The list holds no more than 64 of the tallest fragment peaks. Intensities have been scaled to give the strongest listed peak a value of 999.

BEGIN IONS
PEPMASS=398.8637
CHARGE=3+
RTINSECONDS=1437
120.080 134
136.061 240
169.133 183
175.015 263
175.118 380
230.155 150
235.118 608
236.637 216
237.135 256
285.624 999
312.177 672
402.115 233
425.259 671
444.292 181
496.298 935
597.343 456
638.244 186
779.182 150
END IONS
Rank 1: Y[Phospho]RVAEALHR - very high, 99%
Chemical formula: C49H80N17O16P; Calculated monoisotopic mass: 1193.5707 Da; Precursor mass error: -1.2 ppm; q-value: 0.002; Protein: Isoform 3 of Dystonin (DST, Q03001-3); Position in protein: 2498-2506; Taxon: Homo sapiens; Observed mass: 1193.569 Da; Residues the ladder does not order: Y1-A4
Explained peaks: 175.12 = y1 | 285.62 = b4^2+ | 312.18 = y2 | 425.26 = y3 | 496.30 = y4

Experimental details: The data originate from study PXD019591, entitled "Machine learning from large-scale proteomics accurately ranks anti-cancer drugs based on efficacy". Derived from Homo sapiens. Sample conditions: material: cancer cell line. Enzyme: trypsin. Measurements were performed with Q Exactive Plus as the instrument.